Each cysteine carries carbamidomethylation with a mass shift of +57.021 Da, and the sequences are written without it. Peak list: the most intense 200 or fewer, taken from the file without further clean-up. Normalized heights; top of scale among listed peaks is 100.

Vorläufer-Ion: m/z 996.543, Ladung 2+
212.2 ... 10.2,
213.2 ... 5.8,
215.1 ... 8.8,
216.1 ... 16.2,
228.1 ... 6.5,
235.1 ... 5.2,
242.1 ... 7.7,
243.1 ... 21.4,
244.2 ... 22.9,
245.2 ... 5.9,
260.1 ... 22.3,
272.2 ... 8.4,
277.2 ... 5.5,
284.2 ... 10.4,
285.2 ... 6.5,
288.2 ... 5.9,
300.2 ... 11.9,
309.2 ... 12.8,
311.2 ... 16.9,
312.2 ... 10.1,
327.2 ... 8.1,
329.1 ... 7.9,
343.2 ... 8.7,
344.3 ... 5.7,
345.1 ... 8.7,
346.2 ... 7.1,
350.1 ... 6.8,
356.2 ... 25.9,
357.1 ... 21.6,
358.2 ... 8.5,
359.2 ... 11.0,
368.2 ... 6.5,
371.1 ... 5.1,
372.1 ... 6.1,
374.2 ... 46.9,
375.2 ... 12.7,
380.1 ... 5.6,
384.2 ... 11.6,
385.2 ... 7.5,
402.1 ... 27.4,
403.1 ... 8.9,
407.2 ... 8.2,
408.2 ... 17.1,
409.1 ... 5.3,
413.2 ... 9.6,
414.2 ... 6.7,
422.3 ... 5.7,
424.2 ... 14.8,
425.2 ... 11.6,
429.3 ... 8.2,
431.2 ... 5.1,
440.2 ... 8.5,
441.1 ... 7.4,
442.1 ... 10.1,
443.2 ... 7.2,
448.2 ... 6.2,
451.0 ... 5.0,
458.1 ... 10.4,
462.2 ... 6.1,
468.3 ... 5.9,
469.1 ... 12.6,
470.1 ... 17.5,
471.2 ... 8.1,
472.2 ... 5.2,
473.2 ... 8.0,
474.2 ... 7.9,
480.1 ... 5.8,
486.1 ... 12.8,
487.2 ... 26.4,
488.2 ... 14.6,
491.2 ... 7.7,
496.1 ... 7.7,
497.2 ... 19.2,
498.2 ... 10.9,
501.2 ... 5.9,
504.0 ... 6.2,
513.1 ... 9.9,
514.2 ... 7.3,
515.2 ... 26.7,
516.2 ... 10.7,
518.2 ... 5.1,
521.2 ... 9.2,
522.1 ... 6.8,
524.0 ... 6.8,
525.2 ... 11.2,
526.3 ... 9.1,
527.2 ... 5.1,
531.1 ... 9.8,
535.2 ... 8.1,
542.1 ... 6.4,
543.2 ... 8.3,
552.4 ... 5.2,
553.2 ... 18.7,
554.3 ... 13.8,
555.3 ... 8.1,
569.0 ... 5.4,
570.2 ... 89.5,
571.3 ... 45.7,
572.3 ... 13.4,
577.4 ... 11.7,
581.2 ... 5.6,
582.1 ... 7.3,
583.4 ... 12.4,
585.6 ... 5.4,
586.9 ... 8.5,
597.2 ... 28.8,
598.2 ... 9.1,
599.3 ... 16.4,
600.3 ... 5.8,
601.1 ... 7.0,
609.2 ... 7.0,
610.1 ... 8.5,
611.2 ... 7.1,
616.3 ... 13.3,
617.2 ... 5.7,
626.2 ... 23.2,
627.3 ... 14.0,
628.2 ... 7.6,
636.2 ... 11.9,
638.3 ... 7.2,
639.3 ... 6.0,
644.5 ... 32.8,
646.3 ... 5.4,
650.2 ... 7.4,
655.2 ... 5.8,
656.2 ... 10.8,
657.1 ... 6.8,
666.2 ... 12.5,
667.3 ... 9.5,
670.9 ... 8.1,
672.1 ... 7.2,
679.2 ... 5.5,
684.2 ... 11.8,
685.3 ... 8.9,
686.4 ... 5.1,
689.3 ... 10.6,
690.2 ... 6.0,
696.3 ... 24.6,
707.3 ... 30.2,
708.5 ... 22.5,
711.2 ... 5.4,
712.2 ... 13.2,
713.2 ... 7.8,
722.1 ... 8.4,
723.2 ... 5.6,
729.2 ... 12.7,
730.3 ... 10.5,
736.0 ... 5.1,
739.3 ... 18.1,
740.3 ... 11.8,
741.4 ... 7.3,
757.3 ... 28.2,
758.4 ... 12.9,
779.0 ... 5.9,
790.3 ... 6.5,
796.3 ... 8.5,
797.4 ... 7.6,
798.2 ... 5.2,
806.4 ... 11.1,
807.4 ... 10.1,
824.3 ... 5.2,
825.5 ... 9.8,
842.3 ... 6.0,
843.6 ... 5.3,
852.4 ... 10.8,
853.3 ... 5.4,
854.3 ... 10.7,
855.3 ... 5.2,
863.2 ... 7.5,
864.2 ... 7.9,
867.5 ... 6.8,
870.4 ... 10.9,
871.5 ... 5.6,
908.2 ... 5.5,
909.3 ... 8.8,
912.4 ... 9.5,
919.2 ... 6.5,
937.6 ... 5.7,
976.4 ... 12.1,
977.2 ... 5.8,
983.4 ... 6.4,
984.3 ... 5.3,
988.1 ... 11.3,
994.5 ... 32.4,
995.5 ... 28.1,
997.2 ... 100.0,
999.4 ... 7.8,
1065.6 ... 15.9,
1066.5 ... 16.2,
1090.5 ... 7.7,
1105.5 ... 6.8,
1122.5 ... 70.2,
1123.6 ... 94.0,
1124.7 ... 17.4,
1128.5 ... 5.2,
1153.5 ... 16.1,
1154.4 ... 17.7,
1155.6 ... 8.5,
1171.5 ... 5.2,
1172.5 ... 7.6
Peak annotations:
y2-18 242.1
y2-17 243.1
y2 260.1
y3 359.2
a4 374.2
b4 402.1
b4 isotope 403.1
y4 473.2
a5 487.2
b5-18 497.2
b5 515.2
b5 isotope 516.2
y5 570.2
b6-18 626.2
y6-18 689.3
y6-18 isotope 690.2
y6 707.3
b7-18 or y14^2+ 739.3
b7 757.3
b7 isotope 758.4
y7 806.4
b8-18 852.4
b8-18 isotope 853.3
b8 870.4
b8 isotope 871.5
y8 937.6
y9 994.5
y10 1065.6
y11-17 1105.5
y11 1122.5
Call: GTGWIEILGAGMVHPNVLK (99%)
Mods: none
Molecular formula: C91H146N24O24S
Monoisotopic mass: 1991.0663 Da
Cleavages seen: 13 of 18
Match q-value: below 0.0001
Protein: Phenylalanine--tRNA ligase alpha subunit (pheS, P17921)
Taxon: Bacillus subtilis
Precursor neutral mass: 1991.071 Da
Residues the ladder does not order: G1-W4, E6-I7, L18-K19

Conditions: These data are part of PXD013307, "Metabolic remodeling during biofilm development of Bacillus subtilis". The sample was obtained from Bacillus subtilis subsp. subtilis NCIB 3610 = ATCC 6051 = DSM 10. Conditions of this sample: strain: NCIB 3610; material: pellicle biofilm cells; time: 28 h. Proteins were digested with trypsin. Note that fragmentation was by HCD. MS2 resolution: low (0.5 m/z tolerance).